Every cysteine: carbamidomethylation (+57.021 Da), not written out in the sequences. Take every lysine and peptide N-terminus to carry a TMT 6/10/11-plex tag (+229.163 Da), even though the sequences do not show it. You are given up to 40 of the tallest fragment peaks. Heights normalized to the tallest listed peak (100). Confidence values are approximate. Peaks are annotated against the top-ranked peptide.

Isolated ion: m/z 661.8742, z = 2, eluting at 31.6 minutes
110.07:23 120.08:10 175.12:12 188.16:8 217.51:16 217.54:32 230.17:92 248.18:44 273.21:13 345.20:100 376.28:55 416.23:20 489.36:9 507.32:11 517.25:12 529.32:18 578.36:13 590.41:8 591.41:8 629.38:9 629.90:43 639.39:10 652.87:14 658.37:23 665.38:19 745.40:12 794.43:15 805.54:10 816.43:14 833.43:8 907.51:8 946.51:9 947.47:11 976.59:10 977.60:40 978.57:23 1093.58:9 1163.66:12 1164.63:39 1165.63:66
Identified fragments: 376.28 y1 +K | 507.32 y2 +M | 578.36 y3 +A | 665.38 y4 +S | 794.43 y5 +E | 907.51 y6 +L | 978.57 y7 +A | 345.20 b1 +D | 416.23 b2 +A | 529.32 b3 +L | 658.37 b4 +E | 745.40 b5 +S | 816.43 b6 +A | 947.47 b7 +M | 652.87 precursor-H2O^2 | 230.17 intact tag
Rank 1: DALESAMK (99%)
Formula: C51[13C]8H101N11[15N]2O18S
Theoretical neutral mass: 1321.7317 Da
Matched intensity: 49%
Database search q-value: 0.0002

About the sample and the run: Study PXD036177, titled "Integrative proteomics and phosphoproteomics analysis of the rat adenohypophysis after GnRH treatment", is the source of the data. The sample derives from Rattus norvegicus. Experimental condition: material: adenohypophysis; multiplexed conditions: negative control and GnRH (gonadorelin) treated. Digestion of the proteins employed trypsin. Acquisition: HCD on Q Exactive HF.